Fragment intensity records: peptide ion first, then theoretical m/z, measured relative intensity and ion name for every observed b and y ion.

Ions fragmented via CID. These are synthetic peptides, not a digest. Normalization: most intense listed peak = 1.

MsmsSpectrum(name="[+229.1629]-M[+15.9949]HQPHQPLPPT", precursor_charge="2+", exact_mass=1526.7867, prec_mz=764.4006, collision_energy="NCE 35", ms2=[(217.118, 0.04, "y2"), (314.171, 0.75, "y3"), (377.206, 0.02, "b1"), (427.255, 0.01, "y4"), (438.721, 0.03, "b5(2+)"), (502.750, 0.30, "b6(2+)"), (514.265, 0.04, "b2"), (524.308, 0.14, "y5"), (551.277, 0.05, "b7(2+)"), (576.301, 0.28, "y10(2+)"), (607.819, 1.00, "b8(2+)"), (642.323, 0.22, "b3"), (652.366, 0.09, "y6"), (656.345, 0.15, "b9(2+)"), (704.872, 0.07, "b10(2+)"), (876.435, 0.18, "b5"), (886.478, 0.13, "y8"), (1004.493, 0.51, "b6"), (1014.537, 0.02, "y9"), (1101.546, 0.01, "b7"), (1151.596, 0.15, "y10"), (1214.630, 0.84, "b8")])

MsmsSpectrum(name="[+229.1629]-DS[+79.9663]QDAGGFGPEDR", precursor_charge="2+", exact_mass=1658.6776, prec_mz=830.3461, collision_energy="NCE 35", ms2=[(290.146, 0.09, "y2"), (345.197, 0.30, "b1"), (417.691, 0.01, "y8(2+)"), (453.209, 0.02, "y9(2+)"), (512.195, 0.07, "b2"), (516.241, 0.08, "y4"), (573.263, 0.22, "y5"), (574.752, 0.05, "y11(2+)"), (640.254, 0.03, "b3"), (658.251, 0.12, "y12(2+)"), (720.331, 0.10, "y6"), (755.281, 0.55, "b4"), (777.353, 0.17, "y7"), (834.374, 0.02, "y8"), (883.340, 0.04, "b6"), (905.411, 1.00, "y9"), (940.361, 0.05, "b7"), (1020.438, 0.13, "y10"), (1087.429, 0.18, "b8"), (1144.451, 0.09, "b9"), (1148.497, 0.20, "y11"), (1315.495, 0.16, "y12"), (1370.546, 0.07, "b11"), (1485.573, 0.15, "b12")])

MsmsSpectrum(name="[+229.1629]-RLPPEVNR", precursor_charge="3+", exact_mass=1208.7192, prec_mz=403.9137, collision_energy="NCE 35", ms2=[(175.119, 0.20, "y1"), (193.639, 0.61, "b1(2+)"), (194.619, 0.04, "y3(2+)"), (250.181, 0.14, "b2(2+)"), (259.140, 0.01, "y4(2+)"), (289.162, 0.07, "y2"), (298.708, 0.13, "b3(2+)"), (307.666, 0.63, "y5(2+)"), (347.234, 0.22, "b4(2+)"), (356.193, 0.43, "y6(2+)"), (386.271, 1.00, "b1"), (388.230, 0.50, "y3"), (411.755, 0.54, "b5(2+)"), (412.735, 0.06, "y7(2+)"), (461.290, 0.33, "b6(2+)"), (499.355, 0.12, "b2"), (517.273, 0.29, "y4"), (518.311, 0.67, "b7(2+)"), (596.408, 0.07, "b3"), (614.326, 0.64, "y5"), (693.461, 0.02, "b4"), (711.378, 0.36, "y6"), (822.503, 0.02, "b5"), (824.462, 0.03, "y7")])

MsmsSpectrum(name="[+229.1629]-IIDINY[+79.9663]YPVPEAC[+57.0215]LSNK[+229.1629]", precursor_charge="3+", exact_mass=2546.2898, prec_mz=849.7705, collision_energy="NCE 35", ms2=[(343.254, 0.02, "b1"), (376.276, 0.14, "y1"), (456.338, 0.02, "b2"), (461.255, 0.02, "y6(2+)"), (490.319, 0.09, "y2"), (525.776, 0.01, "y7(2+)"), (571.365, 0.04, "b3"), (574.303, 1.00, "y8(2+)"), (577.351, 0.13, "y3"), (672.363, 0.15, "y10(2+)"), (684.449, 0.02, "b4"), (690.435, 0.09, "y4"), (753.895, 0.04, "y11(2+)"), (798.492, 0.03, "b5"), (875.410, 0.02, "y12(2+)"), (921.503, 0.06, "y6"), (1041.522, 0.10, "b6"), (1046.487, 0.02, "y15(2+)"), (1050.545, 0.02, "y7"), (1147.598, 0.14, "y8"), (1204.585, 0.15, "b7"), (1343.719, 0.01, "y10"), (1400.706, 0.31, "b9")])

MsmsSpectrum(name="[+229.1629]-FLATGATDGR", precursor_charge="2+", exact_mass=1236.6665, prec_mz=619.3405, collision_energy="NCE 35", ms2=[(232.140, 0.58, "y2"), (347.167, 0.02, "y3"), (377.239, 0.18, "b1"), (431.225, 0.02, "y9(2+)"), (448.215, 0.03, "y4"), (490.323, 0.19, "b2"), (519.252, 0.03, "y5"), (561.360, 0.14, "b3"), (576.274, 0.09, "y6"), (662.407, 0.10, "b4"), (677.321, 0.08, "y7"), (719.429, 0.05, "b5"), (748.358, 0.19, "y8"), (790.466, 0.13, "b6"), (861.442, 0.19, "y9"), (891.514, 0.06, "b7"), (1006.541, 1.00, "b8"), (1063.562, 0.03, "b9")])

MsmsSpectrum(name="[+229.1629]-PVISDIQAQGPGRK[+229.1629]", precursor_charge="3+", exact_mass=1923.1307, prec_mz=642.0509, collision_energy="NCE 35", ms2=[(343.729, 0.02, "y4(2+)"), (372.240, 0.02, "y5(2+)"), (376.276, 0.09, "y1"), (426.291, 0.09, "b2"), (436.269, 0.01, "y6(2+)"), (471.788, 0.04, "y7(2+)"), (532.377, 0.01, "y2"), (535.817, 0.04, "y8(2+)"), (539.375, 0.09, "b3"), (589.398, 0.03, "y3"), (592.359, 1.00, "y9(2+)"), (626.407, 0.13, "b4"), (649.873, 0.02, "y10(2+)"), (686.451, 0.03, "y4"), (693.389, 0.17, "y11(2+)"), (741.434, 0.44, "b5"), (743.473, 0.05, "y5"), (749.931, 0.17, "y12(2+)"), (774.938, 0.04, "b13(2+)"), (799.465, 0.08, "y13(2+)"), (854.518, 0.07, "b6"), (871.531, 0.03, "y6"), (942.568, 0.03, "y7"), (982.577, 0.03, "b7"), (1053.614, 0.04, "b8"), (1070.627, 0.02, "y8"), (1181.673, 0.02, "b9"), (1183.711, 0.02, "y9"), (1238.694, 0.02, "b10"), (1385.770, 0.01, "y11")])

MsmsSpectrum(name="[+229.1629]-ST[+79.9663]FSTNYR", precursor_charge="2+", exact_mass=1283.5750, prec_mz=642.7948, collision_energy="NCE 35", ms2=[(317.202, 0.02, "b1"), (338.182, 0.06, "y2"), (452.225, 0.04, "y3"), (484.697, 0.01, "y7(2+)"), (498.216, 0.30, "b2"), (553.273, 0.09, "y4"), (732.317, 0.03, "b4"), (787.373, 1.00, "y6"), (947.407, 0.02, "b6"), (1110.471, 0.02, "b7")])

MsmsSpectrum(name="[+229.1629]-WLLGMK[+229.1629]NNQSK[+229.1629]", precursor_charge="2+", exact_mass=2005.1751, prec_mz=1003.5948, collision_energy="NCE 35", ms2=[(376.276, 0.21, "y1"), (416.250, 0.38, "b1"), (463.308, 0.09, "y2"), (529.334, 0.58, "b2"), (588.859, 0.09, "y6(2+)"), (591.366, 0.10, "y3"), (594.372, 0.02, "b6(2+)"), (642.418, 0.48, "b3"), (651.394, 0.03, "b7(2+)"), (654.379, 0.03, "y7(2+)"), (682.890, 0.20, "y8(2+)"), (699.439, 0.22, "b4"), (705.409, 0.20, "y4"), (708.415, 0.06, "b8(2+)"), (739.432, 0.23, "y9(2+)"), (772.445, 0.14, "b9(2+)"), (795.974, 0.45, "y10(2+)"), (815.961, 0.10, "b10(2+)"), (819.452, 0.28, "y5"), (830.480, 0.20, "b5"), (1176.710, 0.34, "y6"), (1187.738, 0.27, "b6"), (1301.780, 0.23, "b7"), (1307.751, 0.16, "y7"), (1364.772, 1.00, "y8"), (1415.823, 0.18, "b8"), (1477.856, 0.54, "y9"), (1543.882, 0.13, "b9"), (1590.940, 0.32, "y10"), (1630.914, 0.13, "b10")])

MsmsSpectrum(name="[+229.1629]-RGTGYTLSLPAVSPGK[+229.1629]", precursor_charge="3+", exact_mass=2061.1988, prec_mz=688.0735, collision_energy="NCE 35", ms2=[(265.679, 0.10, "y3(2+)"), (301.185, 0.01, "b4(2+)"), (309.195, 0.03, "y4(2+)"), (376.276, 0.09, "y1"), (433.297, 0.15, "y2"), (443.293, 0.31, "b2"), (489.782, 0.07, "b7(2+)"), (499.316, 0.04, "y8(2+)"), (530.350, 0.95, "y3"), (533.298, 0.37, "b8(2+)"), (589.840, 1.00, "b9(2+)"), (599.374, 0.03, "y10(2+)"), (601.362, 0.01, "b4"), (617.382, 0.67, "y4"), (638.367, 0.10, "b10(2+)"), (649.898, 0.03, "y11(2+)"), (673.885, 0.35, "b11(2+)"), (716.450, 0.18, "y5"), (723.419, 0.97, "b12(2+)"), (766.935, 0.73, "b13(2+)"), (787.488, 0.09, "y6"), (815.462, 0.03, "b14(2+)"), (843.972, 0.04, "b15(2+)"), (865.473, 0.04, "b6"), (884.540, 0.67, "y7"), (978.557, 0.03, "b7"), (997.624, 0.01, "y8"), (1065.589, 0.06, "b8"), (1084.656, 0.02, "y9"), (1178.673, 0.31, "b9"), (1346.763, 0.01, "b11"), (1445.831, 0.03, "b12"), (1532.863, 0.02, "b13")])

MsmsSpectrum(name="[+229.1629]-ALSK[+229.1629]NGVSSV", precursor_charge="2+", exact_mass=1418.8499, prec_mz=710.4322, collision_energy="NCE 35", ms2=[(301.207, 0.14, "b1"), (414.291, 0.11, "b2"), (486.816, 0.15, "b5(2+)"), (501.323, 0.08, "b3"), (515.326, 0.46, "b6(2+)"), (560.332, 0.02, "y9(2+)"), (562.283, 0.02, "y6"), (564.861, 1.00, "b7(2+)"), (608.377, 0.71, "b8(2+)"), (651.893, 0.62, "b9(2+)"), (858.581, 0.06, "b4"), (919.541, 0.10, "y7"), (972.624, 0.06, "b5"), (1006.573, 0.28, "y8"), (1029.646, 0.01, "b6"), (1119.657, 0.17, "y9"), (1128.714, 0.02, "b7")])